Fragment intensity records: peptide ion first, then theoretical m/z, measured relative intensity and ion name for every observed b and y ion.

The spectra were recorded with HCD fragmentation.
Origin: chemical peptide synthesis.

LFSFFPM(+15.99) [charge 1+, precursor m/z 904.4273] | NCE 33
166.0532 / 80 "y1"
261.1598 / 100 "b2"
263.1060 / 999 "y2"
348.1918 / 80 "b3"
410.1744 / 140 "y3"
495.2602 / 40 "b4"

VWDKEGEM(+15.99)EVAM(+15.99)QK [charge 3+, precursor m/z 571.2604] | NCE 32
147.1128 / 110 "y1"
275.1714 / 140 "y2"
286.1550 / 320 "b2"
296.6598 / 20 "y5++"
401.1819 / 40 "b3"
422.2068 / 210 "y3"
434.6988 / 20 "y7++"
493.2439 / 629 "y4"
496.2131 / 40 "b8++"
560.7344 / 40 "b9++"
592.3123 / 320 "y5"
656.2996 / 310 "y11++"
713.8130 / 999 "y12++"
715.3409 / 20 "b6"
721.3549 / 200 "y6"
806.8527 / 629 "y13++"
844.3835 / 60 "b7"
868.3903 / 90 "y7"
997.4329 / 30 "y8"
1054.4543 / 180 "y9"
1120.4615 / 130 "b9"
1183.4969 / 140 "y10"

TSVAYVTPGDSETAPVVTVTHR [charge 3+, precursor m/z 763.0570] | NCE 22
189.0870 / 50 "b2"
288.1554 / 100 "b3"
359.1925 / 170 "b4"
413.2256 / 10 "y3"
454.7693 / 60 "y8++"
490.2878 / 10 "y9++"
522.2559 / 110 "b5"
613.3416 / 30 "y5"
621.3243 / 120 "b6"
648.8489 / 20 "y12++"
706.3624 / 20 "y13++"
712.4100 / 10 "y6"
722.3719 / 90 "b7"
734.8732 / 40 "y14++"
783.3995 / 999 "y15++"
833.9234 / 929 "y16++"
883.4576 / 519 "y17++"
908.5312 / 110 "y8"
964.9893 / 380 "y18++"
979.5684 / 10 "y9"
1000.5078 / 290 "y19++"
1050.0420 / 30 "y20++"

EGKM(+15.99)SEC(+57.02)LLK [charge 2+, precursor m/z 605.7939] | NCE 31
147.1128 / 905 "y1"
260.1969 / 564 "y2"
315.1663 / 129 "b3"
373.2809 / 129 "y3"
419.6571 / 71 "b7++"
462.2017 / 188 "b4"
476.1992 / 35 "b8++"
512.7619 / 458 "y8++"
533.3116 / 341 "y4"
541.2726 / 564 "y9++"
662.3542 / 212 "y5"
678.2763 / 71 "b6"
749.3862 / 999 "y6"
838.3069 / 35 "b7"
896.4216 / 776 "y7"
951.3911 / 106 "b8"
1064.4751 / 94 "b9"

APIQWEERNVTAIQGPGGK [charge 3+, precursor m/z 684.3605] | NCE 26
169.0972 / 250 "b2"
282.1812 / 125 "b3"
410.2398 / 250 "b4"
415.2299 / 250 "y5"
543.2885 / 125 "y6"
562.7778 / 250 "b9++"
612.3120 / 375 "b10++"
656.3726 / 125 "y7"
662.8359 / 250 "b11++"
663.8599 / 250 "y13++"
727.4097 / 250 "y8"
728.3812 / 375 "y14++"
821.4208 / 999 "y15++"
828.4574 / 624 "y9"
885.4501 / 999 "y16++"
941.9921 / 749 "y17++"

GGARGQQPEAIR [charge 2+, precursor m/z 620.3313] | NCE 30
175.1190 / 999 "y1"
342.1884 / 50 "b4"
359.2401 / 519 "y3"
399.2099 / 50 "b5"
441.2148 / 60 "b9++"
476.7334 / 200 "b10++"
527.2685 / 70 "b6"
527.7913 / 50 "y9++"
585.3355 / 619 "y5"
655.3270 / 509 "b7"
713.3940 / 210 "y6"
841.4526 / 170 "y7"
881.4224 / 609 "b9"
898.4741 / 450 "y8"
952.4595 / 300 "b10"
1065.5436 / 509 "b11"

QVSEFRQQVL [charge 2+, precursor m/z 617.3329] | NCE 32
132.1019 / 100 "y1"
228.1343 / 170 "b2"
231.1703 / 90 "y2"
315.1663 / 30 "b3"
438.2221 / 50 "b7++"
502.2514 / 30 "b8++"
551.7856 / 60 "b9++"
643.3886 / 100 "y5"
747.3784 / 40 "b6"
790.4570 / 300 "y6"
875.4370 / 140 "b7"
919.4996 / 120 "y7"
1003.4955 / 60 "b8"
1006.5316 / 999 "y8"
1102.5640 / 10 "b9"
1105.6000 / 70 "y9"

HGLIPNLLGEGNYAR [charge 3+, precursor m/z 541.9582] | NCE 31
175.1190 / 60 "y1"
195.0876 / 20 "b2"
246.1561 / 30 "y2"
259.6579 / 30 "b5++"
308.1717 / 70 "b3"
316.6794 / 40 "b6++"
373.2214 / 50 "b7++"
409.2194 / 20 "y3"
421.2558 / 360 "b4"
440.2196 / 20 "y8++"
523.2623 / 30 "y4"
580.2838 / 250 "y5"
632.3515 / 649 "b6"
709.3264 / 110 "y6"
745.4355 / 410 "b7"
766.3478 / 999 "y7"
858.5196 / 10 "b8"
879.4319 / 170 "y8"
915.5411 / 10 "b9"
992.5160 / 10 "y9"

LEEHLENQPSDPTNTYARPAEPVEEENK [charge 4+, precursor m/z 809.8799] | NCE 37
147.1128 / 290 "y1"
243.1339 / 280 "b2"
261.1557 / 999 "y2"
376.1847 / 50 "b6++"
390.1983 / 270 "y3"
422.7060 / 50 "y7++"
433.2061 / 300 "b7++"
497.2354 / 160 "b8++"
509.2354 / 949 "b4"
511.2511 / 60 "y13+++"
519.2409 / 360 "y4"
545.7618 / 20 "b9++"
589.2778 / 20 "b10++"
622.3195 / 819 "b5"
648.2835 / 360 "y5"
648.9814 / 50 "y17+++"
649.3228 / 180 "y11++"
684.8413 / 110 "y12++"
695.3177 / 20 "b12++"
747.3519 / 60 "y6"
748.6854 / 20 "y20+++"
751.3621 / 869 "b6"
766.3730 / 170 "y13++"
816.8969 / 180 "y14++"
829.3859 / 30 "y22+++"
844.4047 / 500 "y7"
865.4050 / 729 "b7"
873.9183 / 290 "y15++"
924.4421 / 240 "y16++"
972.9685 / 859 "y17++"
993.4636 / 709 "b8"
1030.4819 / 110 "y18++"
1044.4844 / 30 "y9"
1073.9980 / 100 "y19++"
1122.5244 / 130 "y20++"
1141.5371 / 170 "y10"
1177.5483 / 20 "b10"
1243.5752 / 50 "y22++"
1292.5753 / 90 "b11"
1297.6383 / 140 "y11"
1368.6754 / 80 "y12"
1488.6783 / 30 "b26++"
1531.7388 / 40 "y13"
1632.7864 / 30 "y14"
1746.8293 / 30 "y15"

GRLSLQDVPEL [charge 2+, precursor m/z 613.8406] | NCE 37
132.1019 / 20 "y1"
261.1445 / 30 "y2"
358.1973 / 270 "y3"
414.2459 / 20 "b4"
527.3300 / 30 "b5"
655.3886 / 30 "b6"
770.4155 / 999 "b7"
869.4839 / 180 "b8"
1095.5793 / 20 "b10"

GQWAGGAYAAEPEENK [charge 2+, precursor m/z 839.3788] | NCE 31
147.1128 / 20 "y1"
186.0873 / 360 "b2"
261.1557 / 120 "y2"
372.1666 / 230 "b3"
390.1983 / 80 "y3"
443.2037 / 100 "b4"
444.2089 / 20 "y8++"
500.2252 / 40 "b5"
519.2409 / 40 "y4"
557.2466 / 20 "b6"
616.2937 / 999 "y5"
618.2806 / 10 "y12++"
628.2838 / 50 "b7"
745.3363 / 130 "y6"
746.8388 / 10 "y14++"
791.3471 / 20 "b8"
816.3734 / 190 "y7"
862.3842 / 20 "b9"
887.4105 / 180 "y8"
1050.4739 / 170 "y9"
1121.5110 / 50 "y10"
1178.5323 / 80 "y11"
1235.5538 / 300 "y12"
1306.5909 / 150 "y13"
1492.6703 / 40 "y14"